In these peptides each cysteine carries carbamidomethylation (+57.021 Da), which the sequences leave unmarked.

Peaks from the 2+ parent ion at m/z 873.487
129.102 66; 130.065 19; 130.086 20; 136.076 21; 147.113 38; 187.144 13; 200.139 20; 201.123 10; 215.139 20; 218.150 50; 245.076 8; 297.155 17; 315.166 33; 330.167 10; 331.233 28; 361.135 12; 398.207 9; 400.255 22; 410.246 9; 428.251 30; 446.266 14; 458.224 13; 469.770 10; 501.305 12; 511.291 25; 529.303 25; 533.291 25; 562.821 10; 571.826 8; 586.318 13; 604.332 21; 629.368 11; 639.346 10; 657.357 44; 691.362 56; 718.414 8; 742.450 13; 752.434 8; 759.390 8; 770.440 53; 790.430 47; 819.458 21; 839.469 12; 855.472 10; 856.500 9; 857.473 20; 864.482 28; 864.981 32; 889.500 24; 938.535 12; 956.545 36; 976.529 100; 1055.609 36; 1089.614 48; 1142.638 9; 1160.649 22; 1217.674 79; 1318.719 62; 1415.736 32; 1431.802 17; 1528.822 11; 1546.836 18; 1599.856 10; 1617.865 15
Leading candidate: KADLTGAISVVSASDIAK (high)
Modified residues: none; Cleavages seen: 17 of 17; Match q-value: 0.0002; Protein: TonB-dependent outer membrane receptor (PBR_2400, D8DUK7); Species: Segatella baroniae; Measured neutral mass: 1744.959 Da; Order not fixed by the main ion series: none
Peak identities:
129.102: y1-H2O
130.086: y1-NH3
147.113: y1
187.144: internal LT-CO
200.139: b2
201.123: y2-NH3
215.139: internal LT
218.150: y2
297.155: b3-H2O
315.166: b3
330.167: internal DLT
331.233: y3
361.135: internal SASD
400.255: a4
428.251: b4
446.266: y4
469.770: b10-H2O++
501.305: a5
511.291: b5-H2O
529.303: b5
533.291: y5
562.821: b12-H2O++
571.826: b12++
586.318: b6
604.332: y6
639.346: b7-H2O
657.357: b7
691.362: y7
742.450: a8
752.434: b8-H2O
770.440: b8
790.430: y8
839.469: b9-H2O
857.473: b9
864.482: p-H2O++
864.981: p-H2O++ isotope
889.500: y9
938.535: b10-H2O
956.545: b10
976.529: y10
1055.609: b11
1089.614: y11
1142.638: b12
1160.649: y12
1217.674: y13
1318.719: y14
1415.736: b15
1431.802: y15
1528.822: b16
1546.836: y16
1599.856: b17
1617.865: y17

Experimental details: Taxonomy: Segatella baroniae B14. The sample: strain: B14; material: cells; medium: M2-B. Proteins were digested with trypsin. For these measurements the instrument was Q Exactive HF and fragmentation was done by HCD.